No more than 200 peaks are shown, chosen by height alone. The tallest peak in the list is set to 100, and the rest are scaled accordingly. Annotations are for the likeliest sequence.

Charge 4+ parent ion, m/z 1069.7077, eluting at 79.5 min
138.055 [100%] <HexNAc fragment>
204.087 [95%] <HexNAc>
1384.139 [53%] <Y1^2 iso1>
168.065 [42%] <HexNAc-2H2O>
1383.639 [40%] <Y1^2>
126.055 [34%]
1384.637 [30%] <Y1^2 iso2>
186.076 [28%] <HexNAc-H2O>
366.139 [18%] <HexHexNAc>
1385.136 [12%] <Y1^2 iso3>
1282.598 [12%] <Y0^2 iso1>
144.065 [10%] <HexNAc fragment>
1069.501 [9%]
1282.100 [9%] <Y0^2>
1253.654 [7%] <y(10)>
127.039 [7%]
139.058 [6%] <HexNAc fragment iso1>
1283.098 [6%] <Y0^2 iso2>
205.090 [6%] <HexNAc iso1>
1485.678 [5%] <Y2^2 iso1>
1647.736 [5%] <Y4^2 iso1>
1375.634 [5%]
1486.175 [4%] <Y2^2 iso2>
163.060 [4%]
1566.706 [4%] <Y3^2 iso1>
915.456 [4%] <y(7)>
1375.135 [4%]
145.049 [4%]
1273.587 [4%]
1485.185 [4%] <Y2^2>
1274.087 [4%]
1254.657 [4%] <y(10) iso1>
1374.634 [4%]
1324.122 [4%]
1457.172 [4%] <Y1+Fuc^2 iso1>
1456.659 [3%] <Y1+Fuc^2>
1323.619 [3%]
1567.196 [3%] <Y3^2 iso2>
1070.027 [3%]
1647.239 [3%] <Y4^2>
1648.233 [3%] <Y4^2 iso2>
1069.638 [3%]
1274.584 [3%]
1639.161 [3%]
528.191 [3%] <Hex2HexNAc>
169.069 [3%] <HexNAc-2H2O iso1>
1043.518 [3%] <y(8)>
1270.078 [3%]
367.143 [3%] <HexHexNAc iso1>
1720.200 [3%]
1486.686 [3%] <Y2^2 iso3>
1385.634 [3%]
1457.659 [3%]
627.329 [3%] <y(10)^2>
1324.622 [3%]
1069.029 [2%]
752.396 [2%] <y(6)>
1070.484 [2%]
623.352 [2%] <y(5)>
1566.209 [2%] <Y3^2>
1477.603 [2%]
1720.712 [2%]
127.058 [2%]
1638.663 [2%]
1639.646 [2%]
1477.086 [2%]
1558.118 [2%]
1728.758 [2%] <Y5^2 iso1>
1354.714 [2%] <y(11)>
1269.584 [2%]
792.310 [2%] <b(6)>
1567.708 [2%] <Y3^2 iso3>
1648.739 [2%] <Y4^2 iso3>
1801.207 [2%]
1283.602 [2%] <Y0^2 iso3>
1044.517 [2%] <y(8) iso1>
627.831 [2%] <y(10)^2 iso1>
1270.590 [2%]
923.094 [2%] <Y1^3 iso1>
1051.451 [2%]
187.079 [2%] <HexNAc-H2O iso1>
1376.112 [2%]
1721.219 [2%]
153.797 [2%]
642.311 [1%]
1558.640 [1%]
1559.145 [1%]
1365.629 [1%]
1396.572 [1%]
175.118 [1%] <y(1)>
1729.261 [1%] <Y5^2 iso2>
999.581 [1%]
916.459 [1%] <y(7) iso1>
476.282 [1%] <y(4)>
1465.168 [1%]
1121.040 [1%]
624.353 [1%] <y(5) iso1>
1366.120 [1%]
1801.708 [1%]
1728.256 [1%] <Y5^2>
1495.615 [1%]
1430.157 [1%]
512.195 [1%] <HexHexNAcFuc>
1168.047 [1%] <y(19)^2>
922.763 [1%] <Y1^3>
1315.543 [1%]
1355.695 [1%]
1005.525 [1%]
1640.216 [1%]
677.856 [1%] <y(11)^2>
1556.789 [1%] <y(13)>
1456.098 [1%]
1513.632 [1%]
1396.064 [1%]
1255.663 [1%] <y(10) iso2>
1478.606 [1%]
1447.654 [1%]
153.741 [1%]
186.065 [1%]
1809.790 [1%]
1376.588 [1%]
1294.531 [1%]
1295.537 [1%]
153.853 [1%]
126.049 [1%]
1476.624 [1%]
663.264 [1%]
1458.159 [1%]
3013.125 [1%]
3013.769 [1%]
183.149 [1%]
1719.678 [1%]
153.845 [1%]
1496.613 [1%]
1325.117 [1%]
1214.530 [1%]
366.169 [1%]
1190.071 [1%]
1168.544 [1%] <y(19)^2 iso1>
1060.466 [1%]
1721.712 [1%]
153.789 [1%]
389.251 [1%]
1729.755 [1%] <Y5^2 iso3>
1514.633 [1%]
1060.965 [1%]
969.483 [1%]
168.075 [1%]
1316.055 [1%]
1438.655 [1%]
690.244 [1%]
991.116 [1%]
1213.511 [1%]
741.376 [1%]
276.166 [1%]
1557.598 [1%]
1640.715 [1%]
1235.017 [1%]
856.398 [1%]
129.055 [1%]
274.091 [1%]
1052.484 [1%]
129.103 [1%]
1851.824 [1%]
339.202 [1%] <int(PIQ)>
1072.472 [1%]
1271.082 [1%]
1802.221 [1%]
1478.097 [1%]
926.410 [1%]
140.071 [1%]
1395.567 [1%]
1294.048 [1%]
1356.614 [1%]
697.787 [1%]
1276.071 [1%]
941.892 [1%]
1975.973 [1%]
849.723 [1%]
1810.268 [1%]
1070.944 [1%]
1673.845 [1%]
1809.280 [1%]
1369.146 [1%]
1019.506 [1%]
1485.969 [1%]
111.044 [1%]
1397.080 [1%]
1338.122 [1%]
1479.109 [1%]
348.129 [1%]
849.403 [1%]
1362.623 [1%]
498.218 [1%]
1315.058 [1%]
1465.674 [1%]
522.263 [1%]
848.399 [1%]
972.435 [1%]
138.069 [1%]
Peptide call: LDC[Carbamidomethyl]HHENTTTTPIQYEFSLTR carrying about 1712 Da of N-glycan of unsettled composition, taking the precursor as the M+1 isotope peak
Match confidence: high, 90%
Measured neutral mass: 4274.802 Da

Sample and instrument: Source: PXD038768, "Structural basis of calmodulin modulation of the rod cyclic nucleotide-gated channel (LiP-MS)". Sample organism: Bos taurus. The sample: material: rod outer segment membranes. The digestion used trypsin. MS2 spectra: HCD, acquired on Orbitrap Exploris 480.